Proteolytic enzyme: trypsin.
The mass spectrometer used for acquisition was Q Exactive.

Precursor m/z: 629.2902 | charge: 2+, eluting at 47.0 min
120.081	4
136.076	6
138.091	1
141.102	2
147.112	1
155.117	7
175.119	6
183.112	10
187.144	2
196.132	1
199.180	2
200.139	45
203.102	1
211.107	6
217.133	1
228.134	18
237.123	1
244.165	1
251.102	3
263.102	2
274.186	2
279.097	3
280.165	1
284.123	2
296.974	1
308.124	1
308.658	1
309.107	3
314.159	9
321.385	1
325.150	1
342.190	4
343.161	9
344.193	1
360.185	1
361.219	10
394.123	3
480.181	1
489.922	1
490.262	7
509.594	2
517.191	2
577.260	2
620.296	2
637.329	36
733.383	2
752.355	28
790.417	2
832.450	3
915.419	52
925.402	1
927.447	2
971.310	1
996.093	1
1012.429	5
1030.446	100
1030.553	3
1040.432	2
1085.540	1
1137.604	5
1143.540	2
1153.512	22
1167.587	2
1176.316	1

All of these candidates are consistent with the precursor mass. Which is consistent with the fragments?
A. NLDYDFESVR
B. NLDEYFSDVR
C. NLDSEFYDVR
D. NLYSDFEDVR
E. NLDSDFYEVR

Chosen: A (NLDYDFESVR). Matched b and y ions per candidate: 11 for A, 7 for B, 7 for C, 5 for D and 7 for E.

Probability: 0.99
Ions assigned: 120.081 -> imm F; 136.076 -> imm Y; 175.119 -> y1; 200.139 -> a2; 211.107 -> b2-NH3; 228.134 -> b2; 251.102 -> int(DY-CO); 263.102 -> int(DF); 274.186 -> y2; 279.097 -> int(DY); 325.150 -> b3-H2O; 343.161 -> b3; 344.193 -> y3-NH3; 361.219 -> y3; 394.123 -> int(DYD); 490.262 -> y4; 637.329 -> y5; 752.355 -> y6; 915.419 -> y7; 1012.429 -> y8-H2O; 1030.446 -> y8; 1143.540 -> y9